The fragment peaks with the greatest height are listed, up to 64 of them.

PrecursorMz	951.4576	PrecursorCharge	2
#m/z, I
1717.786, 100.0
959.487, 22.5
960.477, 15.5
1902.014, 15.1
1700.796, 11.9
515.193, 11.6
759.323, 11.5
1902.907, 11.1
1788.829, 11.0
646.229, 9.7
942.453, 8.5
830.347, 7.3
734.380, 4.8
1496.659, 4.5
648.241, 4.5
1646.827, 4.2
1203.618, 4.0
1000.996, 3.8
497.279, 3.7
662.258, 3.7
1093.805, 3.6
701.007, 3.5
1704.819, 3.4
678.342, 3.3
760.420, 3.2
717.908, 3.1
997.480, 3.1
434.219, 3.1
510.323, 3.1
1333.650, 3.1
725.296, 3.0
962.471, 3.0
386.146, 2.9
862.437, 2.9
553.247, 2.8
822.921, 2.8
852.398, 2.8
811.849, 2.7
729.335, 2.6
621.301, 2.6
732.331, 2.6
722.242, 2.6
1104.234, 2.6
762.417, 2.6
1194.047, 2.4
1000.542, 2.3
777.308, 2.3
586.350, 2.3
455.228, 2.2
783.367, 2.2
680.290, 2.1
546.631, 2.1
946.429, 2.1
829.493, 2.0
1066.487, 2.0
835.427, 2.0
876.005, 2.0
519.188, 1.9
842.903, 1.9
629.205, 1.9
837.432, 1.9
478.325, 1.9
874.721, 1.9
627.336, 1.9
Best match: IAPQC[Carbamidomethyl]EMIPIEWVC[Carbamidomethyl]R
Probability: 0.99
Chemical formula: C83H132N22O23S3 | Mass error: +0.5 ppm | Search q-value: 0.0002 | Protein: Bifunctional phosphoribosylaminoimidazole carboxylase/phosphoribosylaminoimidazole succinocarboxamide synthetase (PAICS, P22234) | Protein positions: 87-101 | Peptide ends: one end was not made by the enzyme
Assignments:
ion	m/z
y3	434.219
PQC[Carbamidomethyl]E internal	515.193
b5-NH3	553.247
PQC[Carbamidomethyl]EMI internal	759.323
b7	830.347
y6	862.437
p-H2O++	942.453
y7	959.487
y9	1203.618
y13	1717.786
y14	1788.829

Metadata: The biological material was derived from Homo sapiens. Protease used: trypsin. Spectra were acquired on timsTOF Pro. Fragment m/z values are singly charged equivalents where a charge could be assigned, and as recorded otherwise.